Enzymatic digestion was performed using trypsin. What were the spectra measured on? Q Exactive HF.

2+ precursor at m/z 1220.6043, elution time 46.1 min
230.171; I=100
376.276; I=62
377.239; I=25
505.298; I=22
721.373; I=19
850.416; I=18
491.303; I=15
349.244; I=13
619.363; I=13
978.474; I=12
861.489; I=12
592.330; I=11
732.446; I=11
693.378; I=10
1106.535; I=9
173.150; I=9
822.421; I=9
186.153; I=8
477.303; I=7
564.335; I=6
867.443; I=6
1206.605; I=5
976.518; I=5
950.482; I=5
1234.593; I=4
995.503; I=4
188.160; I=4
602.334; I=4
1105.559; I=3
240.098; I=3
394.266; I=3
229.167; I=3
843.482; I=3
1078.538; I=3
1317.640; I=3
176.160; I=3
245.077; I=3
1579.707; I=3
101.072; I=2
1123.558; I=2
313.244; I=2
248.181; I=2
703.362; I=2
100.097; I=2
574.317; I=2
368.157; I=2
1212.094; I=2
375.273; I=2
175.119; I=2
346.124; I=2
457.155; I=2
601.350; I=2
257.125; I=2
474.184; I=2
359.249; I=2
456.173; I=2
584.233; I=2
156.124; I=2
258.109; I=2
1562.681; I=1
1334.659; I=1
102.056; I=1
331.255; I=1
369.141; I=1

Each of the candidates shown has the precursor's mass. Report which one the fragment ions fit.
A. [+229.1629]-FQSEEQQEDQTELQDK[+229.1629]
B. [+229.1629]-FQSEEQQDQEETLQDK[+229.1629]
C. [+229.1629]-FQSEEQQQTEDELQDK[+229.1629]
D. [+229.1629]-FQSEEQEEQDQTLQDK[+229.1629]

It's C: [+229.1629]-FQSEEQQQTEDELQDK[+229.1629]. Matching b and y ions: 14 for A, 12 for B, 18 for C and 10 for D.

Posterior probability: 99%
Annotation: 376.276 -> y1, 491.303 -> y2, 619.363 -> y3, 732.446 -> y4, 861.489 -> y5, 976.518 -> y6, 1105.559 -> y7, 1206.605 -> y8, 1334.659 -> y9, 377.239 -> b1, 505.298 -> b2, 592.330 -> b3, 721.373 -> b4, 850.416 -> b5, 978.474 -> b6, 1106.535 -> b7, 1234.593 -> b8, 1579.707 -> b11, 359.249 -> y1-NH3, 601.350 -> y3-H2O, 602.334 -> y3-NH3, 843.482 -> y5-H2O, 574.317 -> b3-H2O, 703.362 -> b4-H2O, 1317.640 -> b9-H2O, 1562.681 -> b11-NH3, 349.244 -> a1, 477.303 -> a2, 564.335 -> a3, 693.378 -> a4, 822.421 -> a5, 950.482 -> a6, 1078.538 -> a7, 1212.094 -> precursor-NH3^2, 240.098 -> internal EQ-H2O, 245.077 -> internal ED, 257.125 -> internal QQ, 258.109 -> internal EQ, 346.124 -> internal SEE, 474.184 -> internal QSEE, 101.072 -> Imm-Q, 102.056 -> Imm-E, 230.171 -> intact tag